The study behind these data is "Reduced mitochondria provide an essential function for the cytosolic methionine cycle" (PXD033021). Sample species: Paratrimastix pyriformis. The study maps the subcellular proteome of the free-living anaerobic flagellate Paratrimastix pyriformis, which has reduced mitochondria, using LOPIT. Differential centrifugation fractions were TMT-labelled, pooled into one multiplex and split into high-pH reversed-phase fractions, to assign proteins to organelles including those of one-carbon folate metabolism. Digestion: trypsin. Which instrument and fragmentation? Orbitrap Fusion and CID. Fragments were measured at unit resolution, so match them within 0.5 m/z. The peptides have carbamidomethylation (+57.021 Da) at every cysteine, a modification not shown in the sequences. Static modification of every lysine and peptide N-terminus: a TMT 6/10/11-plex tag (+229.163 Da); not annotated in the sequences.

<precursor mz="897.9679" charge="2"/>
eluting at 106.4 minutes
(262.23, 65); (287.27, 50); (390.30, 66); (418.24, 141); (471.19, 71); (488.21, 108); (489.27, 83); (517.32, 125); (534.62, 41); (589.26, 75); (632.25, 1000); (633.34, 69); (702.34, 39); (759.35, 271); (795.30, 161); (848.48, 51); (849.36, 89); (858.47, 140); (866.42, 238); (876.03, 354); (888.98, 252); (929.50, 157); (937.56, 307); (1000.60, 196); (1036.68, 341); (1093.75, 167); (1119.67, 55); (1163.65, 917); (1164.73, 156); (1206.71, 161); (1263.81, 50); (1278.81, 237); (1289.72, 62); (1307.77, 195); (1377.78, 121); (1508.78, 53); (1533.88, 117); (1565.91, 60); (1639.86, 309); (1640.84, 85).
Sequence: GMVDYAAVGLTPESR
Chance of being right: 0.99
Formula: C75[13C]4H128N19[15N]O25S
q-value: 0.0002
Species: Paratrimastix pyriformis
Order not shown by the fragments: P12-E13, S14-R15
Matched peaks:
(262.23, 65) = y2; (287.27, 50) = b1; (390.30, 66) = a2; (418.24, 141) = b2; (471.19, 71) = y4-NH3; (488.21, 108) = y4; (489.27, 83) = ?; (517.32, 125) = b3; (534.62, 41) = ?; (589.26, 75) = y5; (632.25, 1000) = b4; (633.34, 69) = b4 13C; (702.34, 39) = y6; (759.35, 271) = y7; (795.30, 161) = b5; (848.48, 51) = b6-H2O; (849.36, 89) = ?; (858.47, 140) = y8; (866.42, 238) = b6; (876.03, 354) = ?; (888.98, 252) = parent-H2O²⁺; (929.50, 157) = y9; (937.56, 307) = b7; (1000.60, 196) = y10; (1036.68, 341) = b8; (1093.75, 167) = b9; (1119.67, 55) = ?; (1163.65, 917) = y11; (1164.73, 156) = y11 13C; (1206.71, 161) = b10; (1263.81, 50) = ?; (1278.81, 237) = y12; (1289.72, 62) = b11-H2O; (1307.77, 195) = b11; (1377.78, 121) = y13; (1508.78, 53) = y14; (1533.88, 117) = b13; (1565.91, 60) = ?; (1639.86, 309) = ?; (1640.84, 85) = ?.